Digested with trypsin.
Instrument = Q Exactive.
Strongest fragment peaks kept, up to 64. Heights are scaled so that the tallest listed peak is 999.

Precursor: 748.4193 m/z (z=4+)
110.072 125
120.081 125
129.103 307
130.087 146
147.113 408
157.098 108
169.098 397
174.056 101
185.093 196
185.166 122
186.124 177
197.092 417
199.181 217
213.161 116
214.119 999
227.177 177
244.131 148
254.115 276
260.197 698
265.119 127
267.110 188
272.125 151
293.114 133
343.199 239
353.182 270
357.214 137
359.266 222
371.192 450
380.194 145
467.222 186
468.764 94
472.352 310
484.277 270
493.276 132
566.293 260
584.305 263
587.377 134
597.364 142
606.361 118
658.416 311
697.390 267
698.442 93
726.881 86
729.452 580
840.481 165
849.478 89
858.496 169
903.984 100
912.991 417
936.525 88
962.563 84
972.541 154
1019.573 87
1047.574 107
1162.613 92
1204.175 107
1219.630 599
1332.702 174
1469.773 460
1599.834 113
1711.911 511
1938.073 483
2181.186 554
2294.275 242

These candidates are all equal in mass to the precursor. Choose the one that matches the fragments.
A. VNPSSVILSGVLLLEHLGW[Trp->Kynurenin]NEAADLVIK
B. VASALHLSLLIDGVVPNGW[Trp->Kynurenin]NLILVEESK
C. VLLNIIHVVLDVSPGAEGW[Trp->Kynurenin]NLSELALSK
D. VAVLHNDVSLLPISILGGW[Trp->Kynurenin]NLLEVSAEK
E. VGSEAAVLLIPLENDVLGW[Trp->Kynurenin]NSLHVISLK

Selected: A, VNPSSVILSGVLLLEHLGW[Trp->Kynurenin]NEAADLVIK.

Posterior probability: 0.90
Identified fragments:
214.119 → b2
260.197 → y2
1219.630 → y11
729.452 → y7
2181.186 → y20
1711.911 → y15
1938.073 → y17
1469.773 → y13
371.192 → int(PSSV)
912.991 → y16 2+
197.092 → b2-NH3
147.113 → y1
658.416 → y6
472.352 → y4
129.103 → y1-H2O
254.115 → int(PSS-H2O)
484.277 → int(PSSVI)
697.390 → b7
584.305 → b6
566.293 → b6-H2O
2294.275 → y21
359.266 → y3
199.181 → int(IL-CO)
185.093 → int(PS)
267.110 → int(EH)
467.222 → b5-H2O
186.124 → a2
227.177 → int(IL)
1332.702 → y12
858.496 → y8
840.481 → y8-H2O
972.541 → y9
272.125 → int(PSS)
244.131 → int(SGV)
130.087 → y1-NH3
380.194 → b4-H2O
597.364 → int(PSSVIL)
357.214 → int(LSGV)
587.377 → y5
493.276 → int(LLEH)
110.072 → immonium H
185.166 → int(VI-CO)
213.161 → int(VI)
157.098 → int(GV)
1204.175 → y22 2+
1047.574 → y19 2+
903.984 → y16-H2O 2+
1162.613 → y10
936.525 → b10-H2O
726.881 → y13-NH3 2+